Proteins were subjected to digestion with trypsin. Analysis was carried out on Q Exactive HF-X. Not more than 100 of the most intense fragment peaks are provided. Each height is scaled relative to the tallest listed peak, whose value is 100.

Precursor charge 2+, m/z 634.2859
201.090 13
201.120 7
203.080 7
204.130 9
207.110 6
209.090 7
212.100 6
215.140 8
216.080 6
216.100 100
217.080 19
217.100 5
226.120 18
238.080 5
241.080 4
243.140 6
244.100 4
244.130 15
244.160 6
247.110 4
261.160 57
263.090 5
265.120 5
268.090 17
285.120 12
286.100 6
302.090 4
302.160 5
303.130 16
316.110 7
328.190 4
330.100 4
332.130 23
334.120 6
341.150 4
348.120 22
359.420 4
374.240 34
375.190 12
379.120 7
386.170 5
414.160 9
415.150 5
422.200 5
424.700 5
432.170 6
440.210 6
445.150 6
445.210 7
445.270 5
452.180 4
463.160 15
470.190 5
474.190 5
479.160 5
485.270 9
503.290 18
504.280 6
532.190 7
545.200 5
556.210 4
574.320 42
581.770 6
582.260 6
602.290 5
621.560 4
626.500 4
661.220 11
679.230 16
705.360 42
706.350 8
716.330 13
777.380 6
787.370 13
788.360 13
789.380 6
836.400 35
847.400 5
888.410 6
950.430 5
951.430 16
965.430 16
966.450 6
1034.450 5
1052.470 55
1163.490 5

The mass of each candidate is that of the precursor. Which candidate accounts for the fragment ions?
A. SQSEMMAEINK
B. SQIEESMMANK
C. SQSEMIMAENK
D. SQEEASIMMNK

Answer: A, SQSEMMAEINK.

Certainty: firm
Explained peaks: {"261.16": "y2+", "374.24": "y3+", "503.29": "y4+", "574.32": "y5+", "705.36": "y6+", "836.40": "y7+", "965.43": "y8+", "1052.47": "y9+", "216.10": "b2+", "303.13": "b3+", "432.17": "b4+", "244.13": "y2-NH3+", "485.27": "y4-H2O+", "1034.45": "y9-H2O+", "1163.49": "y10-NH3+", "581.77": "y10-H2O++", "582.26": "y10-NH3++", "285.12": "b3-H2O+", "286.10": "b3-NH3+", "414.16": "b4-H2O+", "415.15": "b4-NH3+", "545.20": "b5-H2O+", "217.08": "int(SE)", "263.09": "int(MM)", "332.13": "int(MAE)", "348.12": "int(SEM)", "445.21": "int(MAEI)", "479.16": "int(SEMM)"}